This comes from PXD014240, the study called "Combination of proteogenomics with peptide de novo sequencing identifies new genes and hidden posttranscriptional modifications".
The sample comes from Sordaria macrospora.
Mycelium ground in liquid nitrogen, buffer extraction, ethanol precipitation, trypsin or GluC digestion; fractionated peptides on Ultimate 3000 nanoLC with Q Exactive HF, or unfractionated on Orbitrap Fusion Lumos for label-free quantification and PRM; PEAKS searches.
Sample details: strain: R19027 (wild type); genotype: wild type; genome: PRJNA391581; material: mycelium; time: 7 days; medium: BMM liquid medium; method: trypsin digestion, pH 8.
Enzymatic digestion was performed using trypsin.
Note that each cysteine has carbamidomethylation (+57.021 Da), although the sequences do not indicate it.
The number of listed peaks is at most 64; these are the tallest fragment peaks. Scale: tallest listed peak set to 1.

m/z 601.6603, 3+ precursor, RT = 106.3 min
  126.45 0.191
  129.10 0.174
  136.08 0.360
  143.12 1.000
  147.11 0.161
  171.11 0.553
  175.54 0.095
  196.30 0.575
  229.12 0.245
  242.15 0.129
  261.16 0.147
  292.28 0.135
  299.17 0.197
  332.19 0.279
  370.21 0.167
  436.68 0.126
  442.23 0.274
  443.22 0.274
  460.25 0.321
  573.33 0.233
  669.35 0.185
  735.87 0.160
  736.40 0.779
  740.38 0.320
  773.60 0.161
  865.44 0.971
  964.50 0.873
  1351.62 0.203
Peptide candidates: {"GIQAAVEAVVEYLQANK": "99%"}
Calculated mass: 1801.9574 Da
Cleavages seen: 13 of 16
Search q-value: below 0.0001
Protein's organism: Sordaria macrospora
Neutral mass: 1801.959 Da
Order taken from the database: G1-I2, A5-E7
Peak labels:
- 147.11: y1
- 261.16: y2
- 332.19: y3
- 460.25: y4
- 573.33: y5
- 736.40: y6
- 865.44: y7
- 964.50: y8
- 171.11: b2
- 299.17: b3
- 370.21: b4
- 669.35: b7
- 740.38: b8
- 129.10: y1-H2O
- 443.22: y4-NH3
- 143.12: a2
- 229.12: VE internal
- 242.15: IQ internal
- 136.08: imm Y